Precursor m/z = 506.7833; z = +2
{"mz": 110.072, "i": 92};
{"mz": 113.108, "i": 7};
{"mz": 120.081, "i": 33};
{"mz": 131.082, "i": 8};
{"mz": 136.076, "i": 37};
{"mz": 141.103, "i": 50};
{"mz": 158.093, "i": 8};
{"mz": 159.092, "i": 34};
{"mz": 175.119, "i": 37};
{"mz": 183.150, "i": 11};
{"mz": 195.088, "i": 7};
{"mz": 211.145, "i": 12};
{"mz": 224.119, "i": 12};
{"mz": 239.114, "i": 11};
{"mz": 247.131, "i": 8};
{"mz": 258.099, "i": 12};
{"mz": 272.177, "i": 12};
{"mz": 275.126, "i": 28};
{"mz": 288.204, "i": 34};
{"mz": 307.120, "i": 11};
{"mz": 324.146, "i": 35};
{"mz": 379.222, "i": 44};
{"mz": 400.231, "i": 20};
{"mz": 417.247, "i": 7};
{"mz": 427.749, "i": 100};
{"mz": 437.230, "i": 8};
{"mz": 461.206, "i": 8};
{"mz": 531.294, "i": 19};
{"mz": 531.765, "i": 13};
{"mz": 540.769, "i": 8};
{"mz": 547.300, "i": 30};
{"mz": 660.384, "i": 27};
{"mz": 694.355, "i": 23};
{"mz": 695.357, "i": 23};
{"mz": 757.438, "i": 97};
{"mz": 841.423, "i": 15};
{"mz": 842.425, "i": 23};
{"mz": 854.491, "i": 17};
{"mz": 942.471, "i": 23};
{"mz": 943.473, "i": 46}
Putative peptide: ASPPLFPQR
How sure: high, 99%
Other contenders: -
Modified residues: none
Molecular formula: C47H73N13O12
Share of listed intensity explained: 42%
Cleavages seen: 6 of 8
Protein's organism: Danio rerio
Order not fixed by the main ion series: A1-S2, P7-Q8
Ion assignments:
120.081	F immonium
131.082	a2
158.093	y1-17
175.119	y1
183.150	internal-PL-28
211.145	internal-PL
379.222	y6(2+)
400.231	y3
427.749	y7(2+)
547.300	y4
660.384	y5
757.438	y6
854.491	y7

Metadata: Biological source: Danio rerio. Digested with trypsin. The data were collected using HCD fragmentation.